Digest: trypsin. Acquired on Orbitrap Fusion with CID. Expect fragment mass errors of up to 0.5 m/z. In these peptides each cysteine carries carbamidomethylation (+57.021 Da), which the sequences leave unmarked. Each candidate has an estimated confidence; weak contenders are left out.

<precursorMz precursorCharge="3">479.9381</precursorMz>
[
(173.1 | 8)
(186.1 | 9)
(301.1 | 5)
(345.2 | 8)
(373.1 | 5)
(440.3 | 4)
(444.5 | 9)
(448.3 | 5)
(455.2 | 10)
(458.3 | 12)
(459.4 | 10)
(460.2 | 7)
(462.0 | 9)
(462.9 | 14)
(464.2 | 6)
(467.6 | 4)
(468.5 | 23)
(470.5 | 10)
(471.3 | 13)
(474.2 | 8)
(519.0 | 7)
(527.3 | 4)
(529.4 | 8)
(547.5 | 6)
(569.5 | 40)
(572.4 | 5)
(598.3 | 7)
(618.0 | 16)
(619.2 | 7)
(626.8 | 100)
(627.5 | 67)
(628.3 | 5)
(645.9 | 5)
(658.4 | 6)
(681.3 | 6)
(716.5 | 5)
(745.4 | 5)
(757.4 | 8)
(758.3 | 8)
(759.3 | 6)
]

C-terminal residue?
It is arginine (R).

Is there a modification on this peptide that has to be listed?
Negative.

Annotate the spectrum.
345.2 [y_3 +IGR] | 173.1 [y_3++] | 458.3 [y_4 +L] | 529.4 [y_5 +A] | 468.5 [y_8++ +RYS] | 519.0 [y_9++ +T] | 569.5 [y_10++ +T] | 626.8 [y_11++ +D] | 186.1 [b_2 +GK] | 301.1 [b_3 +D] | 547.5 [b_10++] | 440.3 [y_4-H2O] | 618.0 [y_11-H2O++]

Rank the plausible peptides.
GKDTTRYSALIGR (prob. 0.99)

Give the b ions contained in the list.
b2, b3 and b10.

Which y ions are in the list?
y3, y4, y5, y8, y9, y10 and y11.

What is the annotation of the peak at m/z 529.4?
m/z 529.4 is identified as y_5, representing the last 5 residues (ALIGR), charge 1+.